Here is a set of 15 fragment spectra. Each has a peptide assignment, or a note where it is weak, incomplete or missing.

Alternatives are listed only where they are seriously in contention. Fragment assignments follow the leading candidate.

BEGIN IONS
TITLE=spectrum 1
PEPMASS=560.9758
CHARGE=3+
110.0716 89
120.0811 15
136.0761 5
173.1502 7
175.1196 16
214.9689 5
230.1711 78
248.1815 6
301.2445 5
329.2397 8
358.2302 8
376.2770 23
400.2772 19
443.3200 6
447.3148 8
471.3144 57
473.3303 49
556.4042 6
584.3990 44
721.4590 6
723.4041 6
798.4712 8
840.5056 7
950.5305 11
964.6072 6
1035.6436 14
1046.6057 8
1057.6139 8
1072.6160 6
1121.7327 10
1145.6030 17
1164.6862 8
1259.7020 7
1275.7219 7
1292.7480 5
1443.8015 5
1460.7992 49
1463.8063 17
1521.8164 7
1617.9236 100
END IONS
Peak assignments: 120.0811 = immonium F, 230.1711 = whole tag, 358.2302 = b1, 376.2770 = y1, 473.3303 = y2, 1259.7020 = y9-CH4SO
Plausible peptides:
  [+229.1629]-QTSM[+15.9949]FPRDPK[+229.1629]	good
Modified residues: a TMT 6/10/11-plex tag on the N-terminus, oxidation on M4 and a TMT 6/10/11-plex tag on K10
Calculated mass: 1679.9071 Da
Precursor error: -0.9 ppm
Species: Homo sapiens

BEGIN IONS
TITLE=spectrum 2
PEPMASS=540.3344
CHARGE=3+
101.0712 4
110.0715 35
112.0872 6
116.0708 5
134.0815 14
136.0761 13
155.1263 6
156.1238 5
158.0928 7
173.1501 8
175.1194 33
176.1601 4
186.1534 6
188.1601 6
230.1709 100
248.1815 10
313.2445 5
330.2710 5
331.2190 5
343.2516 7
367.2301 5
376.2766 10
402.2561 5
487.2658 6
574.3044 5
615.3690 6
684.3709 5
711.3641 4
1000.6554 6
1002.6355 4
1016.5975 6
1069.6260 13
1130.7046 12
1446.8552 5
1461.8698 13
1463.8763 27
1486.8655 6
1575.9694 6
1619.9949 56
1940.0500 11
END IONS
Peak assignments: 101.0712 = immonium Q, 112.0872 = immonium R-NH3, 158.0928 = y1-NH3, 175.1194 = y1, 230.1709 = whole tag, 331.2190 = b1, 402.2561 = b2, 1000.6554 = b5
Plausible peptides:
  [+229.1629]-TALQK[+229.1629]EITTR	good
Modified residues: a TMT 6/10/11-plex tag on the N-terminus and a TMT 6/10/11-plex tag on K5
Calculated mass: 1617.9820 Da
Precursor error: -0.4 ppm
Species: Homo sapiens

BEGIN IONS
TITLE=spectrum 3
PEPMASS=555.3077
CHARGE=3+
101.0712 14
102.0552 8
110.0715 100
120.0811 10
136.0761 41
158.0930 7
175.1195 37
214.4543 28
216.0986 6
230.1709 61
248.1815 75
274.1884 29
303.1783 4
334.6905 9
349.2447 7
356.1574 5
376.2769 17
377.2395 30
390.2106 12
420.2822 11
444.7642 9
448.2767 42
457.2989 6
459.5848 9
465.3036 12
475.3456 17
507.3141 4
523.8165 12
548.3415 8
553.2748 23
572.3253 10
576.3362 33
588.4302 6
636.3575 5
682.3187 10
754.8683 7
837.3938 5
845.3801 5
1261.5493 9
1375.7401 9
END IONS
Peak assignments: 101.0712 = immonium Q, 102.0552 = immonium E, 230.1709 = whole tag, 376.2769 = y1, 457.2989 = b2, 475.3456 = y2, 572.3253 = b3, 588.4302 = y3
Plausible peptides:
  [+229.1629]-NIDQC[+57.0215]SEIVK[+229.1629]	good
Modified residues: a TMT 6/10/11-plex tag on the N-terminus, carbamidomethylation on C5 and a TMT 6/10/11-plex tag on K10
Calculated mass: 1662.9017 Da
Precursor error: -0.2 ppm
Species: Homo sapiens

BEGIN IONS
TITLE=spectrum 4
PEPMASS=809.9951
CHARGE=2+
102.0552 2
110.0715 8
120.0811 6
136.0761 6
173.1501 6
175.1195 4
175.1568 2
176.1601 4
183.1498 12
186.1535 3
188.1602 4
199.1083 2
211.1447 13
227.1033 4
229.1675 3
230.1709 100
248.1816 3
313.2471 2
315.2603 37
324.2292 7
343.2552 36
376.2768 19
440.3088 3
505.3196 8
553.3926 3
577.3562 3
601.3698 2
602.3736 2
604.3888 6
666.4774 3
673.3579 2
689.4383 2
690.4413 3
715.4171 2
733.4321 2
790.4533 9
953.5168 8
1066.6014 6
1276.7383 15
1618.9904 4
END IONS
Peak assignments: 102.0552 = immonium E, 136.0761 = immonium Y, 183.1498 = internal PI-CO, 211.1447 = internal PI, 230.1709 = whole tag, 315.2603 = a1, 324.2292 = internal PIL, 343.2552 = b1, 376.2768 = y1, 440.3088 = b2, 505.3196 = y2, 553.3926 = b3, 604.3888 = y3, 666.4774 = b4, 673.3579 = internal PILYGE, 715.4171 = y4-H2O, 733.4321 = y4, 790.4533 = y5, 953.5168 = y6, 1066.6014 = y7, 1276.7383 = y9, 1618.9904 = parent
Plausible peptides:
  [+229.1629]-IPILYGEVEK[+229.1629]	firm
Modified residues: a TMT 6/10/11-plex tag on the N-terminus and a TMT 6/10/11-plex tag on K10
Calculated mass: 1617.9747 Da
Precursor error: +0.6 ppm
Species: Homo sapiens

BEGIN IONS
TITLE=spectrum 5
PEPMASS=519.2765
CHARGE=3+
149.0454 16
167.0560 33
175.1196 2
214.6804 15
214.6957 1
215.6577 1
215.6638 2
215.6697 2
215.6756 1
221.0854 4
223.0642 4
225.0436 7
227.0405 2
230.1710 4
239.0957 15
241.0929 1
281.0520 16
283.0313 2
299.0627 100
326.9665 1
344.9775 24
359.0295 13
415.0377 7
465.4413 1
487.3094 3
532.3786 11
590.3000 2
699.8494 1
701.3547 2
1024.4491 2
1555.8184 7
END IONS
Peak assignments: 175.1196 = y1, 230.1710 = whole tag, 532.3786 = y2, 590.3000 = b4, 1024.4491 = b8, 1555.8184 = parent
Plausible peptides:
  [+229.1629]-SEGSMSTDK[+229.1629]R	good
Modified residues: a TMT 6/10/11-plex tag on the N-terminus and a TMT 6/10/11-plex tag on K9
Calculated mass: 1554.8078 Da
Precursor error: -0.1 ppm
Species: Homo sapiens

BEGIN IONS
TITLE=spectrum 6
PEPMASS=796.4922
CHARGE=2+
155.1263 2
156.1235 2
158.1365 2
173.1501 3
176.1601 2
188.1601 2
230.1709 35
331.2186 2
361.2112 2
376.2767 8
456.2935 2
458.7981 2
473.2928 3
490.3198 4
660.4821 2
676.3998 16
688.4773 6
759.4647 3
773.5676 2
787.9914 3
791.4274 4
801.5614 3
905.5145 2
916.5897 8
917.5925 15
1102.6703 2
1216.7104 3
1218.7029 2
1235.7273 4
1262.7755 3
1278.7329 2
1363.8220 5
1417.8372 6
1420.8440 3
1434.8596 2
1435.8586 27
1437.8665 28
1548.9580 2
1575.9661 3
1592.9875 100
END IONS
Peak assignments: 230.1709 = whole tag, 331.2186 = b1, 376.2767 = y1, 458.7981 = b4^2, 473.2928 = y2-NH3, 490.3198 = y2, 660.4821 = a2, 676.3998 = y3, 688.4773 = b2, 773.5676 = a3, 791.4274 = y4, 801.5614 = b3, 916.5897 = b4, 1102.6703 = b5, 1216.7104 = b6
Plausible peptides:
  [+229.1629]-TK[+229.1629]IDWNK[+229.1629]	firm
Modified residues: a TMT 6/10/11-plex tag on the N-terminus, a TMT 6/10/11-plex tag on K2 and a TMT 6/10/11-plex tag on K7
Calculated mass: 1590.9702 Da
Precursor error: -0.2 ppm

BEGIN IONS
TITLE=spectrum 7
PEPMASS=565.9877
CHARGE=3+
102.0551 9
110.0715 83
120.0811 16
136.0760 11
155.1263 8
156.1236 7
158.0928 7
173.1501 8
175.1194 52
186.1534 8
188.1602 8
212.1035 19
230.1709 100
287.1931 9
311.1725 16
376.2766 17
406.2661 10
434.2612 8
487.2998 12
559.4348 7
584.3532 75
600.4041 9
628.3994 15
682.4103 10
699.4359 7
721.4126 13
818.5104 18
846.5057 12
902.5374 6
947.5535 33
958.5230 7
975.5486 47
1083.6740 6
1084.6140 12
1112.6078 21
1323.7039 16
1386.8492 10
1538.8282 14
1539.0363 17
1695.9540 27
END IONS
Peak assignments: 102.0551 = immonium E, 110.0715 = immonium H, 120.0811 = immonium F, 158.0928 = y1-NH3, 175.1194 = y1, 212.1035 = internal PN, 230.1709 = whole tag, 311.1725 = internal PNV, 487.2998 = y4, 584.3532 = y5, 600.4041 = a3, 628.3994 = b3, 682.4103 = b4-NH3, 699.4359 = b4, 721.4126 = y6, 818.5104 = a5, 846.5057 = b5, 947.5535 = a6, 958.5230 = b6-NH3, 975.5486 = b6, 1084.6140 = a7, 1112.6078 = b7, 1323.7039 = b9, 1695.9540 = parent
Plausible peptides:
  [+229.1629]-RLEAFEHPNVVR	firm
Modified residues: a TMT 6/10/11-plex tag on the N-terminus
Calculated mass: 1694.9419 Da
Precursor error: -0.4 ppm
Species: Homo sapiens

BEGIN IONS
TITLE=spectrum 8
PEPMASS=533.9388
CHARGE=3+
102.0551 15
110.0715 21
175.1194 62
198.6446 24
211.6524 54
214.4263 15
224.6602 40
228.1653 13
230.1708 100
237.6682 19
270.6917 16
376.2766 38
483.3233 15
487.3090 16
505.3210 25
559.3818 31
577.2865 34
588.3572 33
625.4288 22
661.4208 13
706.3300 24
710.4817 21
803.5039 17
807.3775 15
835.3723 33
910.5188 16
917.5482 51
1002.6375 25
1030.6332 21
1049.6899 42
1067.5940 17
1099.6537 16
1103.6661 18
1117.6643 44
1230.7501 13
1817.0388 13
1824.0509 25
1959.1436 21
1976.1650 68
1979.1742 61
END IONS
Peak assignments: 102.0551 = immonium E, 230.1708 = whole tag, 376.2766 = y1, 487.3090 = y2-H2O, 505.3210 = y2, 577.2865 = b3, 588.3572 = y3-CH4SO, 706.3300 = b4, 807.3775 = a5, 835.3723 = b5
Plausible peptides:
  [+229.1629]-MTDEEIM[+15.9949]EK[+229.1629]	good
Modified residues: a TMT 6/10/11-plex tag on the N-terminus, oxidation on M7 and a TMT 6/10/11-plex tag on K9
Calculated mass: 1598.7937 Da
Precursor error: +0.5 ppm
Species: Homo sapiens

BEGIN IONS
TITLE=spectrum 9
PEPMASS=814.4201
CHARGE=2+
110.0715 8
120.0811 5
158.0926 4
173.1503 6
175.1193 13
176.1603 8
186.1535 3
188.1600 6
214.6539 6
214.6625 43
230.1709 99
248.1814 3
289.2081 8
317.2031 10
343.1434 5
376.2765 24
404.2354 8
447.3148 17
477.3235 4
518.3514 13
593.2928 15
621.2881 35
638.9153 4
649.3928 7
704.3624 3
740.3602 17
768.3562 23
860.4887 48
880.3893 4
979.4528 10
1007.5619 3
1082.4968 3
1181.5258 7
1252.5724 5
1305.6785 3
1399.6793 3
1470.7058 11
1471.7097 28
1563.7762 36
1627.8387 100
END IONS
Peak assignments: 120.0811 = immonium F, 230.1709 = whole tag, 289.2081 = a1, 317.2031 = b1, 343.1434 = internal PNM, 376.2765 = y1, 404.2354 = b2, 447.3148 = y2, 518.3514 = y3, 593.2928 = a4, 621.2881 = b4, 649.3928 = y4, 740.3602 = a5, 768.3562 = b5, 860.4887 = y6, 979.4528 = b7, 1007.5619 = y7, 1181.5258 = b9, 1252.5724 = b10, 1627.8387 = parent
Plausible peptides:
  [+229.1629]-SSGC[+57.0215]FPNMAAK[+229.1629]	firm
Modified residues: a TMT 6/10/11-plex tag on the N-terminus, carbamidomethylation on C4 and a TMT 6/10/11-plex tag on K11
Calculated mass: 1626.8264 Da
Precursor error: -0.4 ppm
Species: Homo sapiens

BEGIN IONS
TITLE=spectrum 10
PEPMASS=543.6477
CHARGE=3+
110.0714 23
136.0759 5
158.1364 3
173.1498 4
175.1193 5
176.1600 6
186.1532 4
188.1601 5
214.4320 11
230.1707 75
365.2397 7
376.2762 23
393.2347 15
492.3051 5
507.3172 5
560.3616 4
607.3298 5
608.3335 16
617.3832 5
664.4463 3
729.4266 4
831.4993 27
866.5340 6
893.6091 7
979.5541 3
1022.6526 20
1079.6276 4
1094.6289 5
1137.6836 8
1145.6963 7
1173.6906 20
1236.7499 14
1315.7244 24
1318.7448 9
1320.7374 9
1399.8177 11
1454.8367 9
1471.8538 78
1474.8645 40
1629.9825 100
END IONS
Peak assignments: 136.0759 = immonium Y, 230.1707 = whole tag, 376.2762 = y1, 507.3172 = y2, 831.4993 = b3
Plausible peptides:
  [+229.1629]-K[+229.1629]EDQYMK[+229.1629]	good
Modified residues: a TMT 6/10/11-plex tag on the N-terminus, a TMT 6/10/11-plex tag on K1 and a TMT 6/10/11-plex tag on K7
Calculated mass: 1627.9212 Da
Precursor error: +0.0 ppm
Species: Homo sapiens

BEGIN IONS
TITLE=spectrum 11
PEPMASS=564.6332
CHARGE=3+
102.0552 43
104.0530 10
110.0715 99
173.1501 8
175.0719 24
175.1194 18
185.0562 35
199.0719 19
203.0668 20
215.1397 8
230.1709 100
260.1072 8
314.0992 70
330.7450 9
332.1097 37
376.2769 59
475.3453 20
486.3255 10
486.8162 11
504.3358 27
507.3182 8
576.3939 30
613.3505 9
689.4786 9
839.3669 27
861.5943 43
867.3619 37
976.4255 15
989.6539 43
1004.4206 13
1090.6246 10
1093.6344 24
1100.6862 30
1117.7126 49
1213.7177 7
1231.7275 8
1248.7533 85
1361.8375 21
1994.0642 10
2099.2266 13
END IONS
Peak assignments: 102.0552 = immonium E, 104.0530 = immonium M, 110.0715 = immonium H, 230.1709 = whole tag, 376.2769 = y1, 507.3182 = y2, 613.3505 = b4-CH4SO
Plausible peptides:
  [+229.1629]-TM[+15.9949]AQHEELMK[+229.1629]	tentative

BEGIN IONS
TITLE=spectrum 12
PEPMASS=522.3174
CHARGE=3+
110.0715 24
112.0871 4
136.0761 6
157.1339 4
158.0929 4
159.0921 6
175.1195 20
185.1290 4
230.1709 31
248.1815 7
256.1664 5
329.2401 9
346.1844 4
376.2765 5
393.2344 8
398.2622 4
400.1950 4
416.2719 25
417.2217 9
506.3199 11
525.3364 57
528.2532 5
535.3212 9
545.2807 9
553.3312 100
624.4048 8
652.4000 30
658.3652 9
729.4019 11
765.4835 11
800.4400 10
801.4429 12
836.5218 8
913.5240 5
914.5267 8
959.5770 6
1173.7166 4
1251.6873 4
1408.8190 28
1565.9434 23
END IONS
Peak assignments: 112.0871 = immonium R-NH3, 136.0761 = immonium Y, 158.0929 = y1-NH3, 159.0921 = immonium W, 175.1195 = y1, 230.1709 = whole tag, 393.2344 = b1, 506.3199 = b2
Plausible peptides:
  [+229.1629]-YLWNNIK[+229.1629]R	good
Modified residues: a TMT 6/10/11-plex tag on the N-terminus and a TMT 6/10/11-plex tag on K7
Calculated mass: 1563.9291 Da
Precursor error: +0.8 ppm
Species: Homo sapiens

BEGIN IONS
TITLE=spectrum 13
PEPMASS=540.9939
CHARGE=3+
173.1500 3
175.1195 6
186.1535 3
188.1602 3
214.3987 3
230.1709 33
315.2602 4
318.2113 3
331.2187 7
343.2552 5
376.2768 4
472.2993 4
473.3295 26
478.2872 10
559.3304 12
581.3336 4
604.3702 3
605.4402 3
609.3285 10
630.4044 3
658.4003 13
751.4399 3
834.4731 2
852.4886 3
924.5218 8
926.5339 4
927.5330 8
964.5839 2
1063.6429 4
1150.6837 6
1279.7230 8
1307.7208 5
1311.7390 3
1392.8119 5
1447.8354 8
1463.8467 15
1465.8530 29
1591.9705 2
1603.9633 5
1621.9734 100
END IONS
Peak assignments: 175.1195 = y1, 230.1709 = whole tag, 315.2602 = a1, 343.2552 = b1, 472.2993 = b2, 559.3304 = b3, 630.4044 = a4, 658.4003 = b4, 927.5330 = b7-H2O
Plausible peptides:
  [+229.1629]-IESVLSSSGK[+229.1629]R	good
Modified residues: a TMT 6/10/11-plex tag on the N-terminus and a TMT 6/10/11-plex tag on K10
Calculated mass: 1619.9612 Da
Precursor error: -0.8 ppm
Species: Homo sapiens

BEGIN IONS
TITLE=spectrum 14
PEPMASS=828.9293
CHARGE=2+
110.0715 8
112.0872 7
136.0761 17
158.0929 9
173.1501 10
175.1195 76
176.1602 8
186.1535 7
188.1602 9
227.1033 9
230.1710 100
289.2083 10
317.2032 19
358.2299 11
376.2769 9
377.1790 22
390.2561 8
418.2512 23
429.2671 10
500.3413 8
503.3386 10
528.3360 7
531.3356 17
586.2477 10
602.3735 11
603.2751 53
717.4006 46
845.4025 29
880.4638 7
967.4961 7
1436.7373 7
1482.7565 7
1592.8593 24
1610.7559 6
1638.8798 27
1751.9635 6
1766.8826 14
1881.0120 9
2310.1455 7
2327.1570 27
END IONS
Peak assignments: 230.1710 = whole tag, 358.2299 = b1, 376.2769 = y1, 429.2671 = b2, 500.3413 = a3, 528.3360 = b3
Plausible peptides:
  [+229.1629]-QAVM[+15.9949]EMMSQK[+229.1629]	tentative
  [+229.1629]-QAVMEMM[+15.9949]SQK[+229.1629]	speculative
  [+229.1629]-QAVMEM[+15.9949]MSQK[+229.1629]	speculative
Species: Homo sapiens

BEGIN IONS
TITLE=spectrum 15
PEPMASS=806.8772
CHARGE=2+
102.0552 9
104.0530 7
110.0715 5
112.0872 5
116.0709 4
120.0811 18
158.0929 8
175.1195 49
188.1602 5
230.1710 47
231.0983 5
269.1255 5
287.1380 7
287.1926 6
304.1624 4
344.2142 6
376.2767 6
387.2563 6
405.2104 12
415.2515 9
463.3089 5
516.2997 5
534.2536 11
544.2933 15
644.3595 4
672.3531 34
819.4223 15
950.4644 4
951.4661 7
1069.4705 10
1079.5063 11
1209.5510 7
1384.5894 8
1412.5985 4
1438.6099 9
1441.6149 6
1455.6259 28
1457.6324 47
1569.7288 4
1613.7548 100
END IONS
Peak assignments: 102.0552 = immonium E, 104.0530 = immonium M, 112.0872 = immonium R-NH3, 120.0811 = immonium F, 158.0929 = y1-NH3, 175.1195 = y1, 230.1710 = whole tag, 231.0983 = internal ET, 287.1380 = y2-NH3, 287.1926 = b1, 304.1624 = y2, 344.2142 = b2, 387.2563 = a3, 405.2104 = y3, 415.2515 = b3, 516.2997 = a4, 534.2536 = y4, 544.2933 = b4, 644.3595 = a5, 672.3531 = b5, 819.4223 = b6, 950.4644 = b7, 1069.4705 = y8, 1079.5063 = b8
Plausible peptides:
  [+229.1629]-GGAEQFMEETER	firm
Modified residues: a TMT 6/10/11-plex tag on the N-terminus
Calculated mass: 1611.7402 Da
Precursor error: -0.2 ppm
Species: Homo sapiens

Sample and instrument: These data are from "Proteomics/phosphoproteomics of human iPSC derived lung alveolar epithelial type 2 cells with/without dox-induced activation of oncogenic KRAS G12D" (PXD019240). The sample under study is from Homo sapiens. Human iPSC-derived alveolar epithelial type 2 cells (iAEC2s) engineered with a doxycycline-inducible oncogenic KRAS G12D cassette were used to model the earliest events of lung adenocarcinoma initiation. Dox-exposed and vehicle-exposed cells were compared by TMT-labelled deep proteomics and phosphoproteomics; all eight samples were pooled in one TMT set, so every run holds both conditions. Proteins were digested with trypsin. Instrument | Q Exactive HF-X. Fragment peaks have been charge-reduced to 1+ wherever their charge could be determined.